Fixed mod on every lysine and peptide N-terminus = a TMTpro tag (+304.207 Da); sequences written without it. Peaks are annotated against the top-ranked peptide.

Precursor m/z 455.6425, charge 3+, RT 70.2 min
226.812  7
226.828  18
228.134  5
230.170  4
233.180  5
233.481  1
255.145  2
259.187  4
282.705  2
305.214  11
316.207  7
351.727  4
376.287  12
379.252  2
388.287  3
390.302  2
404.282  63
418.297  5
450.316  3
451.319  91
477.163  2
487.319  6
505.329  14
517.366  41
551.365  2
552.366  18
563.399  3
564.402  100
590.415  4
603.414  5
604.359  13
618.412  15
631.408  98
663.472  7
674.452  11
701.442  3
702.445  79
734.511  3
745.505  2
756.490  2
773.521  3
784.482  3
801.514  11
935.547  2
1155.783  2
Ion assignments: 451.319 -> y1; 564.402 -> y2; 282.705 -> y2(2+); 663.472 -> y3; 734.511 -> y4; 404.282 -> b1; 517.366 -> b2; 631.408 -> b3; 702.445 -> b4; 801.514 -> b5; 784.482 -> b5-NH3; 376.287 -> a1; 603.414 -> a3; 674.452 -> a4; 773.521 -> a5; 228.134 -> internal-IN; 305.214 -> intact tag
Best hit: VINAVIK
Certainty: 99%
Elemental formula: C51[13C]14H115N11[15N]4O15
Calculated monoisotopic mass: 1363.9048 Da
Precursor error: +0.6 ppm
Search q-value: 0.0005
Species: Bdellovibrio bacteriovorus
Observed mass: 1363.906 Da
Stretches of unproven order: none

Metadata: Organism: Bdellovibrio bacteriovorus HD100. Sample details: strain: HD100 and K-12 MG1655; material: cell pellet; genotype: wild type; medium: Ca/HEPES buffer. Digestion was done with trypsin. Instrument used: Orbitrap Fusion Lumos.